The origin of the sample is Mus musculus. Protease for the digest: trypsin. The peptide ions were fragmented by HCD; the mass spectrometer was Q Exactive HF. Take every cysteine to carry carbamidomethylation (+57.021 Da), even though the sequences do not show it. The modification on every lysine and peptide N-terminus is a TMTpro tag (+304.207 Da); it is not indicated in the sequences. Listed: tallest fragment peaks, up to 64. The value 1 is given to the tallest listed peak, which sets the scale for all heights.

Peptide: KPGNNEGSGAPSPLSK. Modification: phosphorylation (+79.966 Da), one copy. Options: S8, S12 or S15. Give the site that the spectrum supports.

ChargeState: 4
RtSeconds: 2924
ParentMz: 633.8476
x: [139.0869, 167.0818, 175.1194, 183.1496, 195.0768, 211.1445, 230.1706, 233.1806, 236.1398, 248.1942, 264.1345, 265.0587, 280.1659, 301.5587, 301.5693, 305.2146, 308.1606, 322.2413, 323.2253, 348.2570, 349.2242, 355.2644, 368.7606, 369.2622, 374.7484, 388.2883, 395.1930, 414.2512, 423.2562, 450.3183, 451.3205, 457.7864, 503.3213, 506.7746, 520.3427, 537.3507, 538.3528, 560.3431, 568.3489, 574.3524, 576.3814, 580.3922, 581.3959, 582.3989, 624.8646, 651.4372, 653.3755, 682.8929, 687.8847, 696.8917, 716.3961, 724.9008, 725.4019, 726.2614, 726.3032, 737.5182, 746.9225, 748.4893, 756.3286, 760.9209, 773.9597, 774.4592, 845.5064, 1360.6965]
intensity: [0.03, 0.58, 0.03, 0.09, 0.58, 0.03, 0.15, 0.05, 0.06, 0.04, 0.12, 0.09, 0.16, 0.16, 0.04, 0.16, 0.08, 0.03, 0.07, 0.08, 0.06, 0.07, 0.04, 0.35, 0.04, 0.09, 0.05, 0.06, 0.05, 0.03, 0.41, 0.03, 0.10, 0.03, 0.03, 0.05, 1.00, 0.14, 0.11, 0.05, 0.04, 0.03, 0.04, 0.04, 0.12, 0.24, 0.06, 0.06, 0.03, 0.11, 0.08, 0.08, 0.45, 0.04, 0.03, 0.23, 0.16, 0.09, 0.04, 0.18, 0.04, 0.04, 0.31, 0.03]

The site is S12: KPGNNEGSGAPS[+79.9663]PLSK. S12 accounts for y2+ at 538.3528, y3+ at 651.4372 and y4+ at 748.4893, which S15 cannot do. S12, not S8, is consistent with b8++ at 696.8917, b9++ at 725.4019 and b10++ at 760.9209.

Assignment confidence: 99%
Labelled peaks:
451.3205	y1+ +K
538.3528	y2+ +S
651.4372	y3+ +L
748.4893	y4+ +P
374.7484	y4++
506.7746	y6++ +PS[+79.9663]
737.5182	b1+ +K
369.2622	b1++
503.3213	b4++ +PGN
560.3431	b5++ +N
624.8646	b6++ +E
653.3755	b7++ +G
696.8917	b8++ +S
725.4019	b9++ +G
760.9209	b10++ +A
520.3427	y2-H2O+
457.7864	y6-H3PO4++
687.8847	b8-H2O++
716.3961	b9-H2O++
183.1496	internal PL-CO
211.1445	internal PL
265.0587	internal PS[+79.9663]
305.2146	whole tag